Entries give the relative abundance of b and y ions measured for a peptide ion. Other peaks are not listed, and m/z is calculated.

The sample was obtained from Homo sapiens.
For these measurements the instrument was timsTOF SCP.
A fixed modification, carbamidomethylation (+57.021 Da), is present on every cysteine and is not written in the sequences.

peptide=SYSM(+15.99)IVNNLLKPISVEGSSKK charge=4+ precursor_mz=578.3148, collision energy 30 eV
506.29 / 100 [y5]; 516.29 / 85 [y10++]; 338.13 / 54 [b3]; 925.41 / 47 [b8]; 807.46 / 46 [y15++]; 635.34 / 45 [y6]
449.27 / 44 [y4]; 913.54 / 42 [y17++]; 485.17 / 36 [b4]

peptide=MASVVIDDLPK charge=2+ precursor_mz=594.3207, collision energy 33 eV
799.46 / 100 [y7]; 700.39 / 52 [y6]; 472.28 / 52 [y4]; 244.17 / 51 [y2]; 587.30 / 44 [y5]; 357.25 / 44 [y3]
389.19 / 36 [b4]; 488.25 / 28 [b5]; 898.52 / 28 [y8]; 1056.59 / 19 [y10]; 985.56 / 17 [y9]; 290.12 / 13 [b3]

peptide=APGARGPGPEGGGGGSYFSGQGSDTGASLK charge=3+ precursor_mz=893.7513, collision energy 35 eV
895.40 / 100 [y20++]; 588.28 / 90 [b15++]; 830.38 / 90 [b19++]; 835.42 / 83 [y9]; 858.89 / 76 [b20++]; 664.35 / 61 [b8]
475.29 / 55 [y5]; 510.28 / 51 [b6]; 1036.96 / 51 [y23++]; 627.80 / 47 [y13++]; 1107.53 / 43 [y12]; 1254.60 / 33 [y13]
1020.50 / 18 [y11]; 576.34 / 13 [y6]

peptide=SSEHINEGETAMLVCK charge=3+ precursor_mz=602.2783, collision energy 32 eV
325.67 / 100 [y5++]; 650.34 / 94 [y5]; 307.14 / 72 [y2]; 797.34 / 68 [b7]; 519.30 / 61 [y4]; 411.71 / 59 [y7++]
406.21 / 48 [y3]; 441.17 / 46 [b4]; 554.26 / 36 [b5]; 476.24 / 34 [y8++]; 542.73 / 32 [b10++]; 668.30 / 31 [b6]
1084.45 / 31 [b10]; 721.37 / 29 [y6]; 822.42 / 27 [y7]; 951.46 / 25 [y8]; 399.17 / 25 [b7++]; 854.36 / 23 [b8]
983.41 / 19 [b9]; 1251.57 / 18 [y11]; 1008.49 / 12 [y9]; 578.25 / 9 [b11++]; 751.36 / 7 [y13++]; 1286.53 / 5 [b12]
859.40 / 4 [y15++]

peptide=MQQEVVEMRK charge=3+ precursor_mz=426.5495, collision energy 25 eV
381.22 / 100 [y6++]; 434.25 / 93 [y3]; 662.37 / 74 [y5]; 445.74 / 66 [y7++]; 388.16 / 65 [b3]; 573.80 / 55 [y9++]
566.27 / 53 [b9++]; 890.48 / 47 [y7]; 616.28 / 42 [b5]; 563.30 / 34 [y4]; 517.21 / 24 [b4]; 303.21 / 13 [y2]

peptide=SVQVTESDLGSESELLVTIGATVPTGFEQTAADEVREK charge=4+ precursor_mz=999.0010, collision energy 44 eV
515.28 / 100 [b5]; 1003.49 / 78 [y19++]; 846.38 / 65 [b8]; 414.23 / 59 [b4]; 432.26 / 55 [y3]; 1160.09 / 55 [y22++]
1110.56 / 47 [y21++]; 731.36 / 39 [b7]; 888.94 / 37 [y16++]; 1103.52 / 28 [b11]; 839.41 / 27 [y15++]; 1016.49 / 17 [b10]

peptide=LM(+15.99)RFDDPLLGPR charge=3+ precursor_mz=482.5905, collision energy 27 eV
326.71 / 100 [y6++]; 593.32 / 79 [y10++]; 767.44 / 64 [y7]; 329.19 / 51 [y3]; 442.28 / 51 [y4]; 397.68 / 47 [b6++]
555.36 / 43 [y5]; 417.23 / 41 [b3]; 679.32 / 33 [b5]; 794.35 / 30 [b6]; 1004.49 / 29 [b8]; 652.41 / 23 [y6]